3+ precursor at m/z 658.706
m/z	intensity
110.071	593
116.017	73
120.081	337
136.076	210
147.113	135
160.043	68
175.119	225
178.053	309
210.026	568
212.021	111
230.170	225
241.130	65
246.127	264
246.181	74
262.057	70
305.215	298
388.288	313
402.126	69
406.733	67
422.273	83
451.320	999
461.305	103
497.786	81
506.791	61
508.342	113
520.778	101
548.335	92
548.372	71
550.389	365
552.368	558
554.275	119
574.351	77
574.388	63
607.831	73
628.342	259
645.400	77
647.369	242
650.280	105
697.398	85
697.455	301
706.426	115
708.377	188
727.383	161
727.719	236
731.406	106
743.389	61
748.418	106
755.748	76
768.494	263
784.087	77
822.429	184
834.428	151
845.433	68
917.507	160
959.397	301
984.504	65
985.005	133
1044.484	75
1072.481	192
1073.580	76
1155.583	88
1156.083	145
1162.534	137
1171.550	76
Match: C[Carbamidomethyl]LK[TMTpro]DGGGDVAFVK[TMTpro], probability 99%
Chemical formula: C75[13C]14H146N18[15N]4O25S | Share of listed intensity explained: 27% | Bonds covered: 6 of 12 | Residues whose order the peaks leave open: C1-K3, D4-D8
What each peak is:
451.32 → y1
550.39 → y2
120.08 → imm. F
697.46 → y3
305.22 → whole tag
246.13 → a2
768.49 → y4
554.28 → b8++
706.43 → b3

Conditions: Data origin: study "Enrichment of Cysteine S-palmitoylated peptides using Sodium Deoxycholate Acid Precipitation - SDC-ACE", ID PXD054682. The study's record names Acyrthosiphon pisum and Mus musculus. Digestion of the proteins employed trypsin. Fragmented by HCD.